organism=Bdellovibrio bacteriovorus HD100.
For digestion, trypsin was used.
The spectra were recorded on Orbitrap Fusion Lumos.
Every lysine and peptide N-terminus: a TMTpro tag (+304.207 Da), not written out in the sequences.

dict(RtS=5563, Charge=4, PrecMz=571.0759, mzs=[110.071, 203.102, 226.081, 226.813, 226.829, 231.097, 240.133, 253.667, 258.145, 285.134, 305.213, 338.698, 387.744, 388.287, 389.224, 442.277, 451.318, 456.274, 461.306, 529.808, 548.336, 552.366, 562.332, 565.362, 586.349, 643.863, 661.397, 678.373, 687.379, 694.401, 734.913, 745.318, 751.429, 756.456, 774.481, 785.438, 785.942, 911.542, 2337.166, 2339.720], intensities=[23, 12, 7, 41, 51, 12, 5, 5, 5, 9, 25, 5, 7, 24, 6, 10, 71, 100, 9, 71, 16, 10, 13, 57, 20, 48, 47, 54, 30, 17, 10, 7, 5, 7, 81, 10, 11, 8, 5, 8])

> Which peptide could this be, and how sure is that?
WAVIHFIDSITENK (99%)

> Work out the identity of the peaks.
y1 (451.318) | y2 (565.362) | y3 (694.401) | b2 (562.332) | b3 (661.397) | b4 (774.481) | b5 (911.542) | b5^2+ (456.274) | b6^2+ (529.808) | b7^2+ (586.349) | b8^2+ (643.863) | b9^2+ (687.379) | y2-17 (548.336) | y3-18^2+ (338.698) | y4-18^2+ (389.224) | b9-18^2+ (678.373) | b10-18^2+ (734.913) | b11-18^2+ (785.438) | internal-TE-28 (203.102) | internal-TE (231.097) | internal-HF (285.134) | imm H (110.071) | intact tag (305.213) | b11-18^2+ 13C (785.942)

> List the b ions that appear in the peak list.
b2, b3, b4, b5, b6, b7, b8 and b9.

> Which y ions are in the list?
y1, y2 and y3.